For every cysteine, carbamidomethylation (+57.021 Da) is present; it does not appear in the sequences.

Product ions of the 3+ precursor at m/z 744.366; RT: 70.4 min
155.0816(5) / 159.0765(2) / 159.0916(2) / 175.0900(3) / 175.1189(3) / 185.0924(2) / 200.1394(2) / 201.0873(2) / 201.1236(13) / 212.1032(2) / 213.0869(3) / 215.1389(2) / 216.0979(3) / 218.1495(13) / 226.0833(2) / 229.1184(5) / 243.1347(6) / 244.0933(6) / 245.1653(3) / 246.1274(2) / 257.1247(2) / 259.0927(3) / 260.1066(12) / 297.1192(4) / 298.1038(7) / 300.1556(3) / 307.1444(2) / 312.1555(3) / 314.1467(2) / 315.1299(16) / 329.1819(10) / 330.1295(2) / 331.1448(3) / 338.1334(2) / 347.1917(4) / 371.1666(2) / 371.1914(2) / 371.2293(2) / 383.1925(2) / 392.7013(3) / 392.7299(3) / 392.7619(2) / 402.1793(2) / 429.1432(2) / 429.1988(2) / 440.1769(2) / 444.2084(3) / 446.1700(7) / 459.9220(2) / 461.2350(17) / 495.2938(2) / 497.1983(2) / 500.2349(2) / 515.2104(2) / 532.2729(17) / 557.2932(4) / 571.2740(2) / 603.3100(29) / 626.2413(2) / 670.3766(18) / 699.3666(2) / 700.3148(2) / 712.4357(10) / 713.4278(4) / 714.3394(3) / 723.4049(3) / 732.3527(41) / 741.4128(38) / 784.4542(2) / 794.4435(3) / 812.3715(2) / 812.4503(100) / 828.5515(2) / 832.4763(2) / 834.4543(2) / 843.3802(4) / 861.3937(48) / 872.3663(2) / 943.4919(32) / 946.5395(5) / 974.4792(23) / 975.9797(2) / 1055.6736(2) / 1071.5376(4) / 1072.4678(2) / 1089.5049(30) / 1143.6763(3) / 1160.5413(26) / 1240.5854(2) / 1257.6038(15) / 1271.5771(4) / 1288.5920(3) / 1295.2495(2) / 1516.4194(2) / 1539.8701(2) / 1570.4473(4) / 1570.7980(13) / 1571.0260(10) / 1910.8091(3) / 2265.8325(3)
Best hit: KLEADLAAMQADLEEAANEAK
Probability: 0.99
Elemental formula: C93H155N25O36S
Share of listed intensity explained: 79%
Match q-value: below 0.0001
Precursor neutral mass: 2230.076 Da
Matched peaks:
m/z 200.1394: y(2)-H2O
m/z 201.0873: internal EA
m/z 201.1236: y(2)-NH3
m/z 215.1389: internal LE-CO
m/z 216.0979: internal NE-CO
m/z 218.1495: y(2)
m/z 226.0833: internal NE-H2O
m/z 229.1184: internal DL
m/z 243.1347: internal LE
m/z 244.0933: internal NE
m/z 257.1247: internal AAN
m/z 259.0927: internal EE
m/z 260.1066: internal MQ
m/z 300.1556: internal ADL
m/z 315.1299: internal QAD
m/z 329.1819: y(3)-H2O
m/z 330.1295: internal EEA
m/z 331.1448: internal AMQ
m/z 347.1917: y(3)
m/z 371.1914: internal ADLA
m/z 371.2293: b(3)
m/z 402.1793: internal AAMQ
m/z 429.1988: internal LEAD
m/z 444.2084: y(4)-NH3
m/z 446.1700: internal MQAD
m/z 461.2350: y(4)
m/z 532.2729: y(5)
m/z 557.2932: b(5)
m/z 603.3100: y(6)
m/z 670.3766: b(6)
m/z 714.3394: y(7)-H2O
m/z 723.4049: b(7)-H2O
m/z 732.3527: y(7)
m/z 741.4128: b(7)
m/z 784.4542: a(8)
m/z 794.4435: b(8)-H2O
m/z 812.4503: b(8)
m/z 843.3802: y(8)-H2O
m/z 861.3937: y(8)
m/z 943.4919: b(9)
m/z 974.4792: y(9)
m/z 1089.5049: y(10)
m/z 1160.5413: y(11)
m/z 1240.5854: b(12)-NH3
m/z 1257.6038: b(12)
m/z 1271.5771: y(12)-NH3
m/z 1288.5920: y(12)

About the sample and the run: The biological source of the sample is Schistosoma mansoni. Sample details: material: esophageal fragment; time: adult, 45 days after mouse infection. The digest was prepared with trypsin.